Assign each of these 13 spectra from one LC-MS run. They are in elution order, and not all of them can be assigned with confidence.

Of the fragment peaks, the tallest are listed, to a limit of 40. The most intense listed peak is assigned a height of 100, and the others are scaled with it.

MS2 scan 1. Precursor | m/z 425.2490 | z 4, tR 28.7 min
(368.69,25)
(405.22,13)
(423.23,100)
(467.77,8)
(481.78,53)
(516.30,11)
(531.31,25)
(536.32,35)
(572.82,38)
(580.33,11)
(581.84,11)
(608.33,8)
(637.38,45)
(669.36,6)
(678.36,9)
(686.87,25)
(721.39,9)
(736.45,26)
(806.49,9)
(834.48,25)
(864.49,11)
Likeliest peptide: ILVK[+57.0215]EGHQVTLFTR
Match confidence: 20%
Not ruled out: ILVKEGH[+57.0215]QVTLFTR (15%)
The peaks do not settle the modification site.
Annotation (best match): y3-H2O 405.22 | y3 423.23 | b8 2+ 481.78 | b9 2+ 531.31 | y4 536.32 | b10-H2O 2+ 572.82 | b10 2+ 581.84 | y5 637.38 | y11-NH3 2+ 678.36 | y11 2+ 686.87 | y6 736.45 | a7 806.49 | b7 834.48 | y7 864.49

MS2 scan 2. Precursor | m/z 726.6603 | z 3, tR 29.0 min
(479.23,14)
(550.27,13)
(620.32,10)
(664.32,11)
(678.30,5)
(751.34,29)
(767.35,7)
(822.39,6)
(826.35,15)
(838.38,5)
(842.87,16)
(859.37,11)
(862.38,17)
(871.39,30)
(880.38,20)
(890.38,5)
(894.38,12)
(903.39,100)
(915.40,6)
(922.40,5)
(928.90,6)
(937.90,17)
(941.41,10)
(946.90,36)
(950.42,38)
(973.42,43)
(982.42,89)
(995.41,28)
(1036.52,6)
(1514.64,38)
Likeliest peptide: TIASPGHGIM[+15.9949]AMDESNATC[+71.0371]GK
Match confidence: 35%
Not ruled out: TIASPGHGIMAM[+15.9949]DESNATC[+71.0371]GK (35%)
The peaks do not settle the modification site.
Annotation (best match): y4 479.23 | y5 550.27 | y6 664.32 | y7 751.34 | y15 2+ 826.35 | y8-H2O 862.38 | y17-CH4SO 2+ 871.39 | y8 880.38 | y17-H2O 2+ 894.38 | y17 2+ 903.39 | y18-H2O 2+ 937.90 | y18 2+ 946.90 | y19-CH4SO 2+ 950.42 | y19-H2O 2+ 973.42 | y19 2+ 982.42 | y9 995.41 | b15 1514.64

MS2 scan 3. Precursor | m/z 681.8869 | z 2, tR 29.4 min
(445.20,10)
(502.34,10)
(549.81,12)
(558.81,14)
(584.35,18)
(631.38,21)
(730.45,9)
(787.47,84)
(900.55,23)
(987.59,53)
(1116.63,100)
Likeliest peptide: FVESLGVEK[+57.0215]IGK
Match confidence: 65%
Not ruled out: FVESLGVEKIGK[+57.0215] (5%)
The peaks do not settle the modification site.
Annotation (best match): b4-H2O 445.20 | y4 502.34 | y10-H2O 2+ 549.81 | y10 2+ 558.81 | y5 631.38 | y6 730.45 | y7 787.47 | y8 900.55 | y9 987.59 | y10 1116.63

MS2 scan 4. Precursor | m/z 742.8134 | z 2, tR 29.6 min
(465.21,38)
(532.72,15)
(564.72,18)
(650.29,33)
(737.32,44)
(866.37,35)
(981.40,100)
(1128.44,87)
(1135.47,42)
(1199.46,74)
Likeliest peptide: GIMAMDESNATC[+57.0215]GK
Match confidence: 90%
Chemical formula: C57H97N17O23S3
Annotation: y4 465.21 | y6 650.29 | y7 737.32 | y8 866.37 | y9 981.40

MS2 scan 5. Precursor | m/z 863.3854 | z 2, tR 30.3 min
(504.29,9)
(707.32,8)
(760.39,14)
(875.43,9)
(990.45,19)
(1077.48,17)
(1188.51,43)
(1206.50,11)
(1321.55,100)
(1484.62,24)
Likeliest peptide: GLAYDT[+27.9949]SDDQQDITR
Match confidence: 85%
Chemical formula: C70H108N20O31
Annotation: y6 760.39 | y7 875.43 | y8 990.45 | y9 1077.48 | y10-H2O 1188.51 | y11 1321.55 | y12 1484.62

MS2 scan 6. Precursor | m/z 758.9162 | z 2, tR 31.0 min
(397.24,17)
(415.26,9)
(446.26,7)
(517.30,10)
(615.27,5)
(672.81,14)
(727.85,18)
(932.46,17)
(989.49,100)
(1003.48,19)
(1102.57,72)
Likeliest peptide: VTTIIGGGDSVAAVEK
Match confidence: 90%
Chemical formula: C65H113N17O24
Annotation: b4-H2O 397.24 | b4 415.26 | y4 446.26 | y5 517.30 | y10 932.46 | y11 989.49 | y12 1102.57

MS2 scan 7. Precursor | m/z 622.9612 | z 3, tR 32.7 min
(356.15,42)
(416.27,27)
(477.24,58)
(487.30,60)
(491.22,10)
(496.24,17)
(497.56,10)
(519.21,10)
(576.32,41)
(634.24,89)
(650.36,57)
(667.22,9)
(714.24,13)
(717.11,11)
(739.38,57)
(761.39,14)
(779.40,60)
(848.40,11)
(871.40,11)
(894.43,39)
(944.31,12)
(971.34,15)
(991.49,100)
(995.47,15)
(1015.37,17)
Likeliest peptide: IQPEEYDPDEYAIQR selected as M+1
Match confidence: 90%
Chemical formula: C82H120N20O30
Annotation: y3 416.27 | y4 487.30 | y8 2+ 496.24 | int. PEEY 519.21 | int. PEEYD 634.24 | y5 650.36 | y6-H2O 761.39 | y6 779.40 | y7 894.43 | y8 991.49

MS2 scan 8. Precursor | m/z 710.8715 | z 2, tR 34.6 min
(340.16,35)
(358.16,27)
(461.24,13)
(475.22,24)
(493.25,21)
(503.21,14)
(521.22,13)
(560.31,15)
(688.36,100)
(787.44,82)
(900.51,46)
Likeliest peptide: ELDYLVGAVSNP[+15.9949]K
Match confidence: 70%
Annotation: b3 358.16 | y4 461.24 | b4-H2O 503.21 | b4 521.22 | y5 560.31 | y7 688.36 | y8 787.44 | y9 900.51

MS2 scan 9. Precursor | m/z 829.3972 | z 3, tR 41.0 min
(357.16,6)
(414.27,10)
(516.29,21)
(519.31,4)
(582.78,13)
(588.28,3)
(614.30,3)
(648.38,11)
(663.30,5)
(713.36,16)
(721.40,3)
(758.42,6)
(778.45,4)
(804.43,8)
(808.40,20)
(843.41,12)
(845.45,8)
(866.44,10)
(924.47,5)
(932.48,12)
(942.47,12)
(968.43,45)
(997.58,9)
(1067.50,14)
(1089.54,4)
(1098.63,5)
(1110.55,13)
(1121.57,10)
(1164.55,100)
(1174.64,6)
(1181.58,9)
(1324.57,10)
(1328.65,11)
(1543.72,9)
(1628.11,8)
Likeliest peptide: IEIEETQVFAC[+57.0215]PVC[+57.0215]YEPLMR selected as M+2
Match confidence: 99%
Chemical formula: C109H170N26O34S3
Protein's organism: Arabidopsis thaliana
Annotation: y4 516.29 | y9 2+ 582.78 | b5 614.30 | y6 808.40 | b7 843.41 | b8-H2O 924.47 | b8 942.47 | y7 968.43 | y8 1067.50 | b9 1089.54 | y9 1164.55 | y10 1324.57

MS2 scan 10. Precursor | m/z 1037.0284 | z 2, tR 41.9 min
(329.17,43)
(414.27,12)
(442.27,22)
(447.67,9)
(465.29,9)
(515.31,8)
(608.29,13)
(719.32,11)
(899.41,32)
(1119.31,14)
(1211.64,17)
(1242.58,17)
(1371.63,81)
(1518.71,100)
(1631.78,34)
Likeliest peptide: ISGAILFEETLYQSTTDGK
Match confidence: 90%
Chemical formula: C92H145N21O33
Annotation: a5 414.27 | b5 442.27 | y6 608.29 | y7-NH3 719.32 | y8 899.41 | y11 1242.58 | y12 1371.63 | y13 1518.71 | y14 1631.78

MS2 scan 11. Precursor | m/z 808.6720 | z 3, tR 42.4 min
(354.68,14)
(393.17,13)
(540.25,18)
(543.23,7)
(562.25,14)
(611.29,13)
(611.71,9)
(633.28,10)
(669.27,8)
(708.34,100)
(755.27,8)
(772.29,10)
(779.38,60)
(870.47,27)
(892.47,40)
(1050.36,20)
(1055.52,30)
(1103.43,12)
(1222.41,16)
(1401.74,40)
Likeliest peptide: QYNLDNMM[+15.9949]DGFYIAPAFMDK, carrying an aluminium ion in place of three protons (+23.958 Da) at an undetermined site
Match confidence: 55%
Not ruled out: QYNLDNM[+15.9949]MDGFYIAPAFMDK + an aluminium ion in place of three protons (+23.958 Da) (site open) (35%)
The peaks do not settle the modification site.
Annotation (best match): y6 2+ 354.68 | y3 393.17 | y4 540.25 | y5 611.29 | y6 708.34 | b6-NH3 755.27 | b6 772.29 | y7 779.38 | y8 892.47 | b8 1050.36 | y9 1055.52 | b10 1222.41

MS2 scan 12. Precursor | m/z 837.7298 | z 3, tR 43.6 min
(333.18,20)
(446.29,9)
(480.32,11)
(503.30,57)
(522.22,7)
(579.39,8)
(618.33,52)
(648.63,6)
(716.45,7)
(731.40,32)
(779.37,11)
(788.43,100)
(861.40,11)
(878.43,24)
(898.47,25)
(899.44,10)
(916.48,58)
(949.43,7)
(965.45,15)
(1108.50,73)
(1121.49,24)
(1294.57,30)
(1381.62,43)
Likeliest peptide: GLVPLVGSYDESW[+31.9898]C[+57.0215]QGLDGLASR
Match confidence: 90%
Chemical formula: C108H167N29O38S
Annotation: y3 333.18 | b5 480.32 | y5 503.30 | b6 579.39 | y6 618.33 | y7 731.40 | y8 788.43 | y9-H2O 898.47 | y9-NH3 899.44 | y9 916.48 | y20 2+ 1121.49 | y11 1294.57 | y12 1381.62

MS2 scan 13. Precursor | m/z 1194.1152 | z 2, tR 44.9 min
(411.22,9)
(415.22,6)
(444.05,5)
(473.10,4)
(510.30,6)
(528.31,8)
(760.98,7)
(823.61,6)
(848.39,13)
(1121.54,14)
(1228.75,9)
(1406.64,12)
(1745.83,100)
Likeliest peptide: SLVDLLPEITVVSGDPYNSDPR selected as M+1
Match confidence: 60%
Annotation: b4 415.22 | b5-H2O 510.30 | b5 528.31 | y7 848.39 | y13 1406.64 | y16 1745.83

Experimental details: The sample under study is from Arabidopsis thaliana. Conditions of this sample: strain: Col-0; time: 2.5 weeks growth; medium: soil, 16 hour photoperiod. Enzymatic digestion was performed using trypsin. What were the spectra measured on? Q Exactive.